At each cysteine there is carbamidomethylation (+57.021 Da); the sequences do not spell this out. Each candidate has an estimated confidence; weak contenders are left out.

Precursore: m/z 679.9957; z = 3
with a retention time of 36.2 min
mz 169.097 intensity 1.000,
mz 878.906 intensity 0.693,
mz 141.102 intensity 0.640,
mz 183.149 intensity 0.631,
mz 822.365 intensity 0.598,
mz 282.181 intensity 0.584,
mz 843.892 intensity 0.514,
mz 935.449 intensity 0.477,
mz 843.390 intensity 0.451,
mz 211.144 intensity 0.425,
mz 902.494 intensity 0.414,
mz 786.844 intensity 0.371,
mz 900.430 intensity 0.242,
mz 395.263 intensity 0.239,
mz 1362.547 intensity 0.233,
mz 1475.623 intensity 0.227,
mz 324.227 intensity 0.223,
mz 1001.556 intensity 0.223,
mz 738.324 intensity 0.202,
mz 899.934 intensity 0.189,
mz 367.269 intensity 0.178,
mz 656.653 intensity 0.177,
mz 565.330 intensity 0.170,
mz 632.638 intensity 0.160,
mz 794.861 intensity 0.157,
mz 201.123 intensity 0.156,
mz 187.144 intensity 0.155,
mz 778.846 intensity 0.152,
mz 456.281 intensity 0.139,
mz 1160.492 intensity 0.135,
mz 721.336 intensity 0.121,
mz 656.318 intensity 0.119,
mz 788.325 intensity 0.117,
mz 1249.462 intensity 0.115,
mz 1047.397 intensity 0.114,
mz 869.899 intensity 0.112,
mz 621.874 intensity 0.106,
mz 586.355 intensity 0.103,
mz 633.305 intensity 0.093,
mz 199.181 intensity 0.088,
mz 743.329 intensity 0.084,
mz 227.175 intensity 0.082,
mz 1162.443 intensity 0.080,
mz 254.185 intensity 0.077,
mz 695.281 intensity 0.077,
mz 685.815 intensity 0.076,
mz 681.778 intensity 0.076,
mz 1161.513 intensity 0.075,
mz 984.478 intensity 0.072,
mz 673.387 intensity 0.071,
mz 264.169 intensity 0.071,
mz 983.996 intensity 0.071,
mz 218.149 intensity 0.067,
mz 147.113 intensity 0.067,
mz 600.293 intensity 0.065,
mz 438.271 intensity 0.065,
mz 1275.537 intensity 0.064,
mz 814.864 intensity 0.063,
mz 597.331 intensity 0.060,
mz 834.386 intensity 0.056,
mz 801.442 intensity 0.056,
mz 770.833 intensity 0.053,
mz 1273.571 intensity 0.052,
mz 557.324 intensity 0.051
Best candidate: LPAISDQDM[Oxidation]NAYLAEQSR (0.60)
Neutral mass: 2036.965 Da
What each peak is:
183.149: a2
211.144: b2
254.185: a3
264.169: b3-H2O
282.181: b3
395.263: b4
597.331: b6
721.336: y12 2+
778.846: y13 2+
822.365: y14 2+
869.899: y15-H2O 2+
878.906: y15 2+

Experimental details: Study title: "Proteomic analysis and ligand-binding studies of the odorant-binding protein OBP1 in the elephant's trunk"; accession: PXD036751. The biological material was derived from Loxodonta africana. Proteomic characterisation of proteins in African elephant trunk wash, focused on the odorant-binding protein OBP1 and its post-translational modifications (acetylation, phosphorylation, O-glycosylation). Trunk wash proteins were separated by SDS-PAGE or anion-exchange chromatography and analysed by nanoLC-MS/MS; recombinant OBP1 expressed in Pichia pastoris was compared for modifications and ligand binding. The proteins had been digested by trypsin. Fragmentation: HCD; instrument: Q Exactive Plus.